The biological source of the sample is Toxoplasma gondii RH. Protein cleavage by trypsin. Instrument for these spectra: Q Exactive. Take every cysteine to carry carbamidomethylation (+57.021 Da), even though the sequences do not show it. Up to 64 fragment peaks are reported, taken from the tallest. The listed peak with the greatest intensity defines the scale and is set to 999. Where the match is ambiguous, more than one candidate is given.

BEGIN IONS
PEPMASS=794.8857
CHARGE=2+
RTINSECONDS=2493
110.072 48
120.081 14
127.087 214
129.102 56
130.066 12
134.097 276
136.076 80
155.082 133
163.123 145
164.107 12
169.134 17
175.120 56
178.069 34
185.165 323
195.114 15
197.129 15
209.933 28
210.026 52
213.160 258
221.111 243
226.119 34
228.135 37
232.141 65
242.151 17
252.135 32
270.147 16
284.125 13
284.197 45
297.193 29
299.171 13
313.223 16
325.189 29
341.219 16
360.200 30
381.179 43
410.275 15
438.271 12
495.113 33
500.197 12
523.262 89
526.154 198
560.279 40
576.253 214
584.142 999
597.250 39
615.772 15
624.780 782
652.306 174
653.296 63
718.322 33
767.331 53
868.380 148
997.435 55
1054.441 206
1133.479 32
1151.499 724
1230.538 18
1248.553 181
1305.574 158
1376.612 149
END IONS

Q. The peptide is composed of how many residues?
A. Length: 15 residues.

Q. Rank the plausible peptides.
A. VLAGPPGETDEYQGR
Probability: 99%

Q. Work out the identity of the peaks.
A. 127.087: internal GP-CO; 136.076: Y immonium; 155.082: internal GP; 175.120: y1; 185.165: a2; 195.114: internal PP; 213.160: b2; 226.119: internal AGP; 232.141: y2; 242.151: internal LAG; 252.135: internal GPP; 284.125: internal PGE; 284.197: b3; 313.223: a4; 341.219: b4; 360.200: y3; 381.179: internal PPGE; 410.275: a5; 438.271: b5; 500.197: internal PGETD; 523.262: y4; 576.253: y10^2; 597.250: internal PPGETD; 615.772: y11-H2O^2; 624.780: y11^2; 652.306: y5; 653.296: y12^2; 767.331: y6; 868.380: y7; 1054.441: y9; 1133.479: y10-H2O; 1151.499: y10; 1230.538: y11-H2O; 1248.553: y11; 1305.574: y12; 1376.612: y13

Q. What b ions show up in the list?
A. b2, b3, b4 and b5.